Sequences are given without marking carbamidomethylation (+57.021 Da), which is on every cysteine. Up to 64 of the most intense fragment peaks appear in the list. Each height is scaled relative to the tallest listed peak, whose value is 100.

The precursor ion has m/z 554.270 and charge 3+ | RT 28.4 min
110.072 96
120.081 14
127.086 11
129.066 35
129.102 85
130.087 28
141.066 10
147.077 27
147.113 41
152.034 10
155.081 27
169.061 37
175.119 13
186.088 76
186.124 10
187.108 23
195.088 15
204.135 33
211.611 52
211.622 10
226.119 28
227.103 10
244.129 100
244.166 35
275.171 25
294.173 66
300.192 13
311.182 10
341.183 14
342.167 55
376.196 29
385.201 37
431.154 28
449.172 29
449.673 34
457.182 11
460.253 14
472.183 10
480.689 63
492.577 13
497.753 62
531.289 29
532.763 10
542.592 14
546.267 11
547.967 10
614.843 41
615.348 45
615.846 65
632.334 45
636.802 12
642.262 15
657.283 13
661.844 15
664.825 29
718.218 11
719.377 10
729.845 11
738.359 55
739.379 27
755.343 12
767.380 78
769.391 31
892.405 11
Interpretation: GQFGHDIHHTAGQAGK
How sure: very strong, 99%
Calculated mass: 1659.7866 Da
From protein: Suprabasin (SBSN, Q6UWP8)
Fragment matches: 110.072 = imm H, 120.081 = imm F, 129.102 = y1-H2O, 130.087 = y1-NH3, 147.113 = y1, 169.061 = b2-NH3, 186.088 = b2, 186.124 = y2-H2O, 187.108 = y2-NH3, 204.135 = y2, 275.171 = y3, 376.196 = y8-H2O++, 385.201 = y8++, 457.182 = FGHD internal, 460.253 = y5, 492.577 = y14+++, 531.289 = y6, 632.334 = y7, 642.262 = b6, 664.825 = y13++, 729.845 = y14-NH3++, 738.359 = y14++, 755.343 = b7, 769.391 = y8, 892.405 = b8

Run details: This one is from Homo sapiens. Sample details: material: stimulated saliva; extract: LysC and trypsin digest; method: nano-LC C18 reversed phase, Q Exactive HF, top12 DDA HCD. Fragmentation was carried out by HCD.